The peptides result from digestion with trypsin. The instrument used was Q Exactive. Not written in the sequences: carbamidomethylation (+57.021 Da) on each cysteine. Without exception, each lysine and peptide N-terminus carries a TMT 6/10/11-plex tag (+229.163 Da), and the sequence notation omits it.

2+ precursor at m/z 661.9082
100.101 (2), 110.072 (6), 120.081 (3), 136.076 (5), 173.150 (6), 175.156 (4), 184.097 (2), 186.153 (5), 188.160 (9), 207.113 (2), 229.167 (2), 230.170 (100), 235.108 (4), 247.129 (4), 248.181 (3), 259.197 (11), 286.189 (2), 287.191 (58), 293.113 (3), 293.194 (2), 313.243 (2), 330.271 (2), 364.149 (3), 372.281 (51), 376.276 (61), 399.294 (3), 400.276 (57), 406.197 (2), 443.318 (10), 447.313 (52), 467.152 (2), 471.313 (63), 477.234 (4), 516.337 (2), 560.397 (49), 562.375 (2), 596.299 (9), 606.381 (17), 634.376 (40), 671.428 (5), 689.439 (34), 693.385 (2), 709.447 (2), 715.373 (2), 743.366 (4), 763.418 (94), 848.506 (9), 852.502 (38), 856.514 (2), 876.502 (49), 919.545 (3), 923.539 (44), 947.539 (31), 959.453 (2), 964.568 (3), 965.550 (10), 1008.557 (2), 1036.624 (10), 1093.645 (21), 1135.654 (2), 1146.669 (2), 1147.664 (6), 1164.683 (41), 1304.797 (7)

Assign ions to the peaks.
mz,ion
376.276,y_1
447.313,y_2
560.397,y_3
689.439,y_4
852.502,y_5
923.539,y_6
1036.624,y_7
287.191,b_1
400.276,b_2
471.313,b_3
634.376,b_4
763.418,b_5
876.502,b_6
947.539,b_7
671.428,y_4-18
259.197,a_1
372.281,a_2
443.318,a_3
606.381,a_4
848.506,a_6
919.545,a_7
207.113,internal AY-28
235.108,internal AY
293.113,internal YE
364.149,internal AYE
406.197,internal YEL
477.234,internal IAYE
136.076,immonium Y
230.170,tag ion

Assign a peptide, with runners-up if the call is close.
* GIAYELAK | very high, 99%

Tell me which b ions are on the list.
b1, b2, b3, b4, b5, b6 and b7.

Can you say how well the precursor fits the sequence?
Calc. m/z 661.9078, error +0.5 ppm.

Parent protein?
Shikimate dehydrogenase (NADP(+)) (aroE, P63593), residues 131 to 138.